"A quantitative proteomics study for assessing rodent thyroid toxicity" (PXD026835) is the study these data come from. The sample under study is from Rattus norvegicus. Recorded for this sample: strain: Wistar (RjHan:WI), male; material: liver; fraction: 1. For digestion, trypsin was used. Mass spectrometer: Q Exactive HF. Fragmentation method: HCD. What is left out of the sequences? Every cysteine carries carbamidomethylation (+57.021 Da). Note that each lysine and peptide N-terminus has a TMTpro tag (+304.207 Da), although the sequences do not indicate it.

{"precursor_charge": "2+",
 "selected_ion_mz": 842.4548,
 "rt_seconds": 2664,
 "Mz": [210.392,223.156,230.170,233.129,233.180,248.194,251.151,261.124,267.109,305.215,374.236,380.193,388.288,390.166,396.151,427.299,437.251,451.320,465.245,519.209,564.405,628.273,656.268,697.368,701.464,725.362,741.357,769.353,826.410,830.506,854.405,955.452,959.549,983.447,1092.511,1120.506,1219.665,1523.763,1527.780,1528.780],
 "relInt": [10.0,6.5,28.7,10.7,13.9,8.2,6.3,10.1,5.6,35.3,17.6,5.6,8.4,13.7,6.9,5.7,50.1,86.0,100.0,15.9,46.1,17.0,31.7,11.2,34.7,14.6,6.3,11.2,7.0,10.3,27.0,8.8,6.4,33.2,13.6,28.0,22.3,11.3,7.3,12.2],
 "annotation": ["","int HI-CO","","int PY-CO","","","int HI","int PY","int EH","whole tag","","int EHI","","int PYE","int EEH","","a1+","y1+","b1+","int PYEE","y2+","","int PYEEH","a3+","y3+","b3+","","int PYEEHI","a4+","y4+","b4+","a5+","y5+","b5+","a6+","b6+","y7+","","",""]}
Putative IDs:
1. CPYEEHIK, probability 99%
Elemental formula: C63[13C]14H120N14[15N]4O21S
Theoretical neutral mass: 1682.8947 Da
Precursor error: +0.2 ppm
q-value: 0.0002
Protein: Albumin (Alb, P02770)
Residues: 58-65
Stretches of unproven order: P2-Y3